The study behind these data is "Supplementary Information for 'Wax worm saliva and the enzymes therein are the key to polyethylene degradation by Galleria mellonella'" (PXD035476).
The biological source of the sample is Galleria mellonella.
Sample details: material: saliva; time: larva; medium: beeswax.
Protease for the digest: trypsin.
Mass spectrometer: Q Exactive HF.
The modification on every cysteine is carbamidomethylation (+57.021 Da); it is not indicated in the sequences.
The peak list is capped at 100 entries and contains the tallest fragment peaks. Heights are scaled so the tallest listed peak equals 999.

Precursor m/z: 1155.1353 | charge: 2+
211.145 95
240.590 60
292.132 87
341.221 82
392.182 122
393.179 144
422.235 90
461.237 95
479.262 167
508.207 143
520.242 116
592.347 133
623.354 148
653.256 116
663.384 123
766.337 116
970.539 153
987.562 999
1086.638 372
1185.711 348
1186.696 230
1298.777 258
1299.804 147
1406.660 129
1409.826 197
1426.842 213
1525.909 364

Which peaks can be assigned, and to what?
y9 987.562
y10 1086.638
y14 1525.909
y11 1185.711
y12 1298.777
y13 1426.842
y13-NH3 1409.826
y4 479.262
y9-NH3 970.539
internal-PLNALN 623.354
b4 393.179
y5 592.347
y6 663.384
internal-YDI 392.182
b6-H2O 653.256
b7-H2O 766.337
internal-PL 211.145
internal-GAY 292.132
internal-IVQ 341.221

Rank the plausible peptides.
{"YTGAYDIVQLVVPLNALNFAK": "98%"}

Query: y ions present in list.
y4, y5, y6, y9, y10, y11, y12, y13 and y14.

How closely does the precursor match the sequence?
Since the calculated m/z is 1155.1306, the error works out to +4.0 ppm.

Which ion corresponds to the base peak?
The annotation at m/z 987.562 is y9, which stands for the last 9 residues (PLNALNFAK), charge 1+.